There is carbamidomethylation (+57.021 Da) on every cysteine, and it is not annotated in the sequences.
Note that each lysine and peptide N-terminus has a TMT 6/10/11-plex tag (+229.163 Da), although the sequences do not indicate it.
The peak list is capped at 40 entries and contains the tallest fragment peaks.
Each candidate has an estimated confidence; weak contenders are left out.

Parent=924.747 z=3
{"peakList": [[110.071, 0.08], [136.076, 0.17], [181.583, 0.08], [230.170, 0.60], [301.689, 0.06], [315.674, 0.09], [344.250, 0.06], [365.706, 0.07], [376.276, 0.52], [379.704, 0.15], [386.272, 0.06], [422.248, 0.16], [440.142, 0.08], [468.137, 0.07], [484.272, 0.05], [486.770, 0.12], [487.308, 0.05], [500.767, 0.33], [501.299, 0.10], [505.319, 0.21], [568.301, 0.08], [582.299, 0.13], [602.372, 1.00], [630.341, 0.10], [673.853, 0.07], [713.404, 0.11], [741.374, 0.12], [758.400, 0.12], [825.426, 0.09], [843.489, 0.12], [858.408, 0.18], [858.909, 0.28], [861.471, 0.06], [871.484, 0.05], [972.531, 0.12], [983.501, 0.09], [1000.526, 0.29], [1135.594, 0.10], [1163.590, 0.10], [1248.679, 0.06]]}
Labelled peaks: y3 602.372, cleaved tag 230.170, y1 376.276, b6 2+ 500.767, b6 1000.526, y2 505.319, Imm-Y 136.076, b4 2+ 379.704, b7 2+ 582.299, b4 758.400, a6 972.531, a5 843.489, b4-NH3 741.374, y4-NH3 713.404, b2 501.299, b3 630.341, b7 1163.590, a7 1135.594, b3 2+ 315.674, b6-NH3 983.501, y5 861.471, y3 2+ 301.689, b1 386.272, b5 871.484, y2-H2O 487.308, b2-NH3 484.272
Call: RDEQIEYIS[+79.9663]ES[+79.9663]GDMQPEK - secure
Modified residues: phosphorylation on S9 and phosphorylation on S11; Elemental formula: C105[13C]8H182N26[15N]2O46P2S; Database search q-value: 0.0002; Source protein: Uncharacterized protein (PF3D7_1237900, Q8I544); Organism: Plasmodium falciparum; Measured neutral mass: 2771.219 Da; Order not fixed by the main ion series: I8-D13, M14-Q15

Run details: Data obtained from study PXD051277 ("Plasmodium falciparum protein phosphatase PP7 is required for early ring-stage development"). This one is from Plasmodium falciparum 3D7. enzyme=trypsin. Note that the data were acquired on Orbitrap Eclipse with HCD fragmentation.